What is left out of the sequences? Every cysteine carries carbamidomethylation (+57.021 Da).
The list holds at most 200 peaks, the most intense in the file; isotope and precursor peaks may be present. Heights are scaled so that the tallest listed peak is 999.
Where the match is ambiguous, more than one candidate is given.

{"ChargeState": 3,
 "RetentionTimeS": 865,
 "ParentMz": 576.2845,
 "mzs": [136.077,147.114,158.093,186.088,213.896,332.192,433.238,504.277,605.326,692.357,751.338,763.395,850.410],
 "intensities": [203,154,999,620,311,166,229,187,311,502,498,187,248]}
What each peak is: 147.114: y1 +K, 332.192: y3 +GQ, 433.238: y4 +T, 504.277: y5 +A, 605.326: y6 +T, 692.357: y7 +S, 763.395: y8 +A, 186.088: b2 +NA, 751.338: b7, 850.410: b8 +V, 158.093: a2
Putative IDs: {"NADEHIAVNASTATGQK": "almost certain"}
Molecular formula: C70H115N23O28 | Monoisotopic mass: 1725.8282 Da | Matched intensity: 89% | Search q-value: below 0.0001

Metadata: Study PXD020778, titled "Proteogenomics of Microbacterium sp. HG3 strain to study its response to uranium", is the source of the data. Sample: Microbacterium sp. Protein digestion was performed with trypsin. The data come from Q Exactive HF.